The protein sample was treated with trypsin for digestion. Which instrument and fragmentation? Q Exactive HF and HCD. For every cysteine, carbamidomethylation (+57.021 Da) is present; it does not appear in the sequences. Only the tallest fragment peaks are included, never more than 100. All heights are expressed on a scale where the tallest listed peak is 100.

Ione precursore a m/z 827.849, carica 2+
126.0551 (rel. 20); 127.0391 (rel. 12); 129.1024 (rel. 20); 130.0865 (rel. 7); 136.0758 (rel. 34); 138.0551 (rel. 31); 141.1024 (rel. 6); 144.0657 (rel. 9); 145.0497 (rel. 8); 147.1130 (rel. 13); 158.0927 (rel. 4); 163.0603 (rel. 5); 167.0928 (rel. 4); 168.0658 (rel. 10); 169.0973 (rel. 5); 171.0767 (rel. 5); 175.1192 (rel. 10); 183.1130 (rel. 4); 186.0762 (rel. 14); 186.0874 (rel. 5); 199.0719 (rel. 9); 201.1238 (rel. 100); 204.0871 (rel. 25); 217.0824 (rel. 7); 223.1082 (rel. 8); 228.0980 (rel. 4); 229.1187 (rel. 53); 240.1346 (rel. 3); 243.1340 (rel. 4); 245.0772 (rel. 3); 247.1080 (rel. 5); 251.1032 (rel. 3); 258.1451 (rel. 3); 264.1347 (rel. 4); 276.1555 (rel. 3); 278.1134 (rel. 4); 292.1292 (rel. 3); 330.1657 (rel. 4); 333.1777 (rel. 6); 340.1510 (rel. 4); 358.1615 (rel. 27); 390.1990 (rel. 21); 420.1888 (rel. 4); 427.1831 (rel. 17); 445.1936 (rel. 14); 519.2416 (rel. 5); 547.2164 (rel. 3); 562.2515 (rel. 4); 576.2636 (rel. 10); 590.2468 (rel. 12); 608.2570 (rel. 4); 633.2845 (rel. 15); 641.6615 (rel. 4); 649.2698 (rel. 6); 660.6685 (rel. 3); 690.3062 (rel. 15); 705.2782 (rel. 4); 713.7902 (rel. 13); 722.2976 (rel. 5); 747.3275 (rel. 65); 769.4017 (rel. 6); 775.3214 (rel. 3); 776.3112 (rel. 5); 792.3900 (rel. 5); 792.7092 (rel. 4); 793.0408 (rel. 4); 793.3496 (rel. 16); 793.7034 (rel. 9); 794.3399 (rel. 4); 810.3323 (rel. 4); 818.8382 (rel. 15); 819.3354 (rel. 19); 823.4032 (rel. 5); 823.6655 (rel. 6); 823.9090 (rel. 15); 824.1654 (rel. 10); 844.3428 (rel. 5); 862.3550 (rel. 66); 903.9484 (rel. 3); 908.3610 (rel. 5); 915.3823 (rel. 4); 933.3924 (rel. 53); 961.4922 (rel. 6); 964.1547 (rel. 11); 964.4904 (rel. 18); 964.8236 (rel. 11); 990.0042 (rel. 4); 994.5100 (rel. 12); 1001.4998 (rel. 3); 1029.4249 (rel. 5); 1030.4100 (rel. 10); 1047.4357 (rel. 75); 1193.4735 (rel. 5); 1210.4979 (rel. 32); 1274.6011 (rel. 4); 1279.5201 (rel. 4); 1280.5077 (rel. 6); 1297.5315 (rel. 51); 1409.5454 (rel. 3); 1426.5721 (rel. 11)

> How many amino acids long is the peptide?
Residues: 17.

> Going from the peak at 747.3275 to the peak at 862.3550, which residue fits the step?
The step is 115.0275; asparagine (N) with deamidation has residue mass 115.0269 and matches it.

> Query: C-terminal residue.
Lysine [K].

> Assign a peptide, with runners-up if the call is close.
DLESYNAN[Deamidated]GGGGEGGEK
Estimated confidence: 0.99
Lower-ranked matches: none in contention

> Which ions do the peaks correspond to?
a2+ = 201.1238, y12+ = 1047.4357, y10+ = 862.3550, y9+ = 747.3275, b2+ = 229.1187, y11+ = 933.3924, y14+ = 1297.5315, Y immonium = 136.0758, y13+ = 1210.4979, b3+ = 358.1615, y4+ = 390.1990, y1-H2O+ = 129.1024, parent-NH3++ = 819.3354, b4-H2O+ = 427.1831, y7+ = 633.2845, parent-H2O++ = 818.8382, y8+ = 690.3062, b4+ = 445.1936, y15++ = 713.7902, y1+ = 147.1130, b5-H2O+ = 590.2468, y15+ = 1426.5721, y6+ = 576.2636, y12-NH3+ = 1030.4100, internal-ES-H2O = 199.0719, internal-SY-CO = 223.1082, internal-ES = 217.0824, y1-NH3+ = 130.0865, y14-NH3+ = 1280.5077, y14++ = 649.2698, y3+ = 333.1777, b6+ = 722.2976, b8+ = 908.3610, y13-NH3+ = 1193.4735, y5+ = 519.2416, y12-H2O+ = 1029.4249, y10-H2O+ = 844.3428, b7-NH3+ = 776.3112, internal-NA = 186.0874, b6-NH3+ = 705.2782, b5+ = 608.2570, internal-YN = 278.1134, y14-H2O+ = 1279.5201, internal-NA-CO = 158.0927, y11-H2O+ = 915.3823, b3-H2O+ = 340.1510, internal-LE = 243.1340, a3+ = 330.1657, y2-H2O+ = 258.1451, b7-H2O+ = 775.3214, y2+ = 276.1555, internal-SY = 251.1032, y15-NH3+ = 1409.5454

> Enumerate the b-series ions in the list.
b2, b3, b4, b5, b6 and b8.

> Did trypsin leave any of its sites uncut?
No site was missed.

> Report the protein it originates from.
Mobility group protein 1B (100101161, Q1HQ86), residues 66 to 82.